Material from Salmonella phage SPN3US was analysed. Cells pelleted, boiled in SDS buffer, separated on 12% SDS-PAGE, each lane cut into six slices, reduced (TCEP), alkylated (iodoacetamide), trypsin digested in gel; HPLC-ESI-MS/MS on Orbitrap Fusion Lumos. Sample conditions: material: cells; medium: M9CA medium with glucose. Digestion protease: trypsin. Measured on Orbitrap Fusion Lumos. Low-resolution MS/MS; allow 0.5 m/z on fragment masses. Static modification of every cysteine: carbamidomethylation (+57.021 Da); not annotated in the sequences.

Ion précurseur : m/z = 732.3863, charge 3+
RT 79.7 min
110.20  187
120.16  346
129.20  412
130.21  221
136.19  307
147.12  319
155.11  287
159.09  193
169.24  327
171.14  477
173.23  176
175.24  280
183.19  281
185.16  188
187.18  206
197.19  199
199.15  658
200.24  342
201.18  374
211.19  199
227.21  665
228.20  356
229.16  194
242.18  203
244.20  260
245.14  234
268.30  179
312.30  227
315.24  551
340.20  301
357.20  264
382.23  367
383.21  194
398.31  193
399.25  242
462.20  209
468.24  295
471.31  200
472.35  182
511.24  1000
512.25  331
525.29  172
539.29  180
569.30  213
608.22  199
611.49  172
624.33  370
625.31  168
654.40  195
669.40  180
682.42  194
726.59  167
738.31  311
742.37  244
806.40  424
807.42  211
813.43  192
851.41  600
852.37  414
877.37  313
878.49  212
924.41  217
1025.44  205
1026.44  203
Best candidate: (+26.02)-AGLNEINLPELQAGSSIM(+15.99)PAK
Confidence: 90%
Calculated mass: 2194.1304 Da
Precursor error: +3.0 ppm
Matched intensity: 37%
Bond coverage: 12 of 20
Observed mass: 2194.137 Da
Order not fixed by the main ion series: A1-G2, I6-N7, P9-E10, L11-Q12, G14-I17, P19-A20
Assigned peaks: b5 = 511.24, b8 = 851.41, y3 = 315.24, y8 = 806.40, b8 isotope = 852.37, y1-H2O = 129.20, b6 or y12++ = 624.33, b4 = 382.23, b5 isotope = 512.25, y1 = 147.12, y9 = 877.37, b7 = 738.31, b2 = 155.11, y9 isotope = 878.49, y8 isotope = 807.42, y4 = 462.20, b10++ = 539.29, b3 = 268.30, p-H2O+++ = 726.59